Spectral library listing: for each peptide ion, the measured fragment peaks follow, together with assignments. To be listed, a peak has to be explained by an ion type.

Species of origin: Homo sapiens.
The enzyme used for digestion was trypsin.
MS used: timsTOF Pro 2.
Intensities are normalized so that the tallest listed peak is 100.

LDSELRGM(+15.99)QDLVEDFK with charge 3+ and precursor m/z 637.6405
294.186 3 y2
750.398 7 y6
833.384 3 y14-NH3²⁺
865.431 7 y7
890.413 3 y15-H2O²⁺
918.449 4 b8
1046.491 3 b9
1161.514 5 b10
1256.587 4 b11-H2O
1353.637 3 y11
1466.732 21 y12
1682.798 100 y14
1780.834 6 y15-NH3
1797.824 90 y15
Confidence: 99%

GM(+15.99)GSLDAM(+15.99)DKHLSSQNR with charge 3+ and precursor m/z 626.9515
542.773 3 y9²⁺
591.277 11 y5
616.296 7 y10²⁺
620.954 5 parent-H2O³⁺
621.286 8 parent-NH3³⁺
651.809 4 y11²⁺
704.376 3 y6
765.871 18 y13²⁺
1417.649 12 y12
1656.757 14 y15-H2O
1674.780 100 y15
Confidence: 99%